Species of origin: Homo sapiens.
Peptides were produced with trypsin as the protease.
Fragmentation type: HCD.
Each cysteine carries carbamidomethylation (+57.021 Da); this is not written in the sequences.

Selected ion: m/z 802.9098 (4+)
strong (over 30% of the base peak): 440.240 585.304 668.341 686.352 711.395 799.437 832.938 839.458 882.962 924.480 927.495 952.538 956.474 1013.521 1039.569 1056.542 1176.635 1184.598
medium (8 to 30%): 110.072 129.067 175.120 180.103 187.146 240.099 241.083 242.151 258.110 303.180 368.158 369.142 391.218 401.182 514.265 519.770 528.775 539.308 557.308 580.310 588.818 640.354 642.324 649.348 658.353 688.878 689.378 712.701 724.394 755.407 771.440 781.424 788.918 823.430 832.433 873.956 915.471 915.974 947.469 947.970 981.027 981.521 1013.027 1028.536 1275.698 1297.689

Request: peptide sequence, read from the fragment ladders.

Neutral mass 3207.610 Da (precursor m/z 802.9098, 4+).

We read the y series from the C-terminus, starting from water plus a proton (19.018):
y1 175.120: +156.102 = R
y2 303.180: +128.060 = Q
y3 440.240: +137.060 = H
y4 539.308: +99.068 = V
y5 640.354: +101.046 = T
y6 711.395: +71.041 = A
y7 839.458: +128.063 = Q
y8 952.538: +113.080 = L/I
y9 1039.569: +87.031 = S
y10 1176.635: +137.066 = H
y11 1275.698: +99.063 = V
Last y ion to whole peptide (MH+): 1932.92 = a stretch that the mass alone does not identify

Start at 1.007 (a proton) and follow the b series from the N-terminus:
b 401.182: +400.175 = a stretch that the mass alone does not identify
b 514.265: +113.083 = L/I
b 585.304: +71.039 = A
b 686.352: +101.048 = T
b 799.437: +113.085 = L/I
b 927.495: +128.058 = Q
b 1056.542: +129.047 = E
b 1184.598: +128.056 = Q
b 1297.689: +113.091 = L/I

Joining the ladders at b 1297.689 and y 1275.698: 636.24 = a stretch that the mass alone does not identify

Partial sequence: {400.175}LATLQEQL{636.24}VHSLQATVHQR. Any L could be I.

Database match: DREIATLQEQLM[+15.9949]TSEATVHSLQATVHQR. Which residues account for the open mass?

The gap of 400.175 is DRE, calculated 400.171.
The gap of 636.24 is M[+15.9949]TSEAT, calculated 636.242.
Calculated mass 3207.594 Da; observed 3207.610 Da.

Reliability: confident, 99%
Fragment matches: 110.072 H immonium | 175.120 y1 | 240.099 int(QE-H2O) | 242.151 int(LQ) | 258.110 int(QE) | 303.180 y2 | 391.218 b7-H2O²⁺ | 401.182 b3 | 440.240 y3 | 514.265 b4 | 519.770 b9-H2O²⁺ | 528.775 b9²⁺ | 539.308 y4 | 557.308 a5 | 580.310 y10-NH3²⁺ | 585.304 b5 | 588.818 y10²⁺ | 640.354 y5 | 649.348 b11²⁺ | 658.353 a6 | 668.341 b6-H2O | 686.352 b6 | 688.878 y12²⁺ | 689.378 y12²⁺ isotope | 711.395 y6 | 724.394 y13²⁺ | 771.440 a7 | 781.424 b7-H2O | 788.918 y14²⁺ | 799.437 b7 | 823.430 y15-H2O²⁺ | 832.433 y15²⁺ | 832.938 y15²⁺ isotope | 839.458 y7 | 873.956 y16-H2O²⁺ | 882.962 y16²⁺ | 924.480 y17-CH4SO²⁺ | 927.495 b8 | 947.469 y17-H2O²⁺ | 947.970 y17-NH3²⁺ | 952.538 y8 | 956.474 y17²⁺ | 981.027 y18-CH4SO²⁺ | 981.521 y18-CH4SO²⁺ isotope | 1013.027 y18²⁺ | 1013.521 y18²⁺ isotope | 1039.569 y9 | 1056.542 b9 | 1176.635 y10 | 1184.598 b10 | 1275.698 y11 | 1297.689 b11